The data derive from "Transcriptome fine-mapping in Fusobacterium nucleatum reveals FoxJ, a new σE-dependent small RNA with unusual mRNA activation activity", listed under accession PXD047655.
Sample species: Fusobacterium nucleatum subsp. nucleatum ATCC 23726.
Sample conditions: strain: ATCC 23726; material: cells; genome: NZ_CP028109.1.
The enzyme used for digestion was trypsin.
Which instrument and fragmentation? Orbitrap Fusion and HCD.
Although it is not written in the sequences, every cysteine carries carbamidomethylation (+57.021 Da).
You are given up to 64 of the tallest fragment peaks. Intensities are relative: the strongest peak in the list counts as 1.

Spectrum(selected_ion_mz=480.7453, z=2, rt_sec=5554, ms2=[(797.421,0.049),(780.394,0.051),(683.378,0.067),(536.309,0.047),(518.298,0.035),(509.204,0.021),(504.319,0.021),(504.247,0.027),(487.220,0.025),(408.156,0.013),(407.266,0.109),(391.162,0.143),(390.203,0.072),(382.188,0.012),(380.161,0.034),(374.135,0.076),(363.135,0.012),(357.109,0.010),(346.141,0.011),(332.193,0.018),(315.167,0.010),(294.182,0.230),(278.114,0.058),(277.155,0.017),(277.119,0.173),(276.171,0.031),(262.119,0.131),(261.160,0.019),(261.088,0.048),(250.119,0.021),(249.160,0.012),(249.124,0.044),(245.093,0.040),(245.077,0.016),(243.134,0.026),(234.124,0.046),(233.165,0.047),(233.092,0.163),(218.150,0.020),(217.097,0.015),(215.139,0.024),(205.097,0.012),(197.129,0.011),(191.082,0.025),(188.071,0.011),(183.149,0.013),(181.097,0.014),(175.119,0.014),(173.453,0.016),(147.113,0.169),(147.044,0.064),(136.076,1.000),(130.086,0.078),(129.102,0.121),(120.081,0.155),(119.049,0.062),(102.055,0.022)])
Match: YNFELFK, 99%
Mods: none | Theoretical neutral mass: 959.4753 Da | Error: +0.8 ppm | Bonds covered: 6 of 6 | Protein's organism: Fusobacterium nucleatum | Precursor neutral mass: 959.476 Da | Order taken from the database: none
Identified fragments: {"Imm-E": 102.055, "Imm-F": 120.081, "y1-H2O": 129.102, "y1-NH3": 130.086, "Imm-Y": 136.076, "y1": 147.113, "int(EL-CO)": 215.139, "int(LF-CO)": 233.165, "int(NF-CO)": 234.124, "int(EL)": 243.134, "int(FE-CO)": 249.124, "a2": 250.119, "b2-NH3": 261.088, "int(LF)": 261.160, "int(NF)": 262.119, "y2-H2O": 276.171, "int(FE)": 277.119, "y2-NH3": 277.155, "b2": 278.114, "y2": 294.182, "int(FEL)": 390.203, "int(NFE)": 391.162, "y3": 407.266, "b3-NH3": 408.156, "int(NFEL)": 504.247, "y4-H2O": 518.298, "y4": 536.309, "y5": 683.378, "y6-NH3": 780.394, "y6": 797.421}